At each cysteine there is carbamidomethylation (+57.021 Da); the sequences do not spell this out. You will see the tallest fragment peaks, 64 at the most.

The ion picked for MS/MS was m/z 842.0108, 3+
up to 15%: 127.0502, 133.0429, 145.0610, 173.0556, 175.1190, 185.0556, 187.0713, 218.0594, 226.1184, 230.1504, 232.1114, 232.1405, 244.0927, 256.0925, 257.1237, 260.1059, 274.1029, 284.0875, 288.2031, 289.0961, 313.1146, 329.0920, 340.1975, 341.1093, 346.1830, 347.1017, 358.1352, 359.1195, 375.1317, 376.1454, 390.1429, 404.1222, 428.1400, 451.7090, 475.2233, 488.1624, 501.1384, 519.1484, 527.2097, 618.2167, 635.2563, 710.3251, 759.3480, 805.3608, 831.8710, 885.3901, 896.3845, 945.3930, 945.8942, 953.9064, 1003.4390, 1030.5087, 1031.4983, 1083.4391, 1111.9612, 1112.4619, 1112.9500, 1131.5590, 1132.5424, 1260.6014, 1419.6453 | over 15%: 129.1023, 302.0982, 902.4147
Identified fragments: 175.1190 -> y1+ +R, 232.1405 -> y2+ +G, 346.1830 -> y3+ +N, 475.2233 -> y4+ +E, 635.2563 -> y5+ +C, 805.3608 -> y7+ +GI, 902.4147 -> y8+ +P, 451.7090 -> y8++, 1030.5087 -> y9+ +K, 1131.5590 -> y10+ +T, 1419.6453 -> y12+ +CQ, 710.3251 -> y12++, 831.8710 -> y14++ +NE, 896.3845 -> y15++ +E, 953.9064 -> y16++ +D, 1003.4390 -> y17++ +V, 1111.9612 -> y19++ +GC, 173.0556 -> b2+ +DG, 302.0982 -> b3+ +E, 359.1195 -> b4+ +G, 519.1484 -> b5+ +C, 618.2167 -> b6+ +V, 945.3930 -> b17++, 885.3901 -> y8-NH3+, 284.0875 -> b3-H2O+, 341.1093 -> b4-H2O+, 501.1384 -> b5-H2O+, 145.0610 -> a2+, 274.1029 -> a3+, 187.0713 -> int. GE, 218.0594 -> int. GC, 230.1504 -> int. TK, 232.1114 -> int. CV-CO, 244.0927 -> int. EN, 260.1059 -> int. CV, 289.0961 -> int. CQ, 329.0920 -> int. EGC-H2O, 347.1017 -> int. EGC, 375.1317 -> int. CVD, 390.1429 -> int. CQT, 404.1222 -> int. NEC, 488.1624 -> int. DENE, 133.0429 -> immonium C(cam), 945.8942 -> b17++ 13C, 1112.4619 -> y19++ 13C
Ranked matches:
1) DGEGCVDENECQTKPGICENGR (99%)
Theoretical neutral mass: 2523.0061 Da | Share of listed intensity explained: 80% | Bonds covered: 17 of 21 | Source protein: Fibrillin-1 (FBN1, P35555) | Taxon: Homo sapiens | Precursor neutral mass: 2523.011 Da | Order not shown by the fragments: D1-G2, N9-E10, C11-Q12, G16-I17

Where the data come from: Sample organism: Homo sapiens. MS2 fragmentation method: HCD.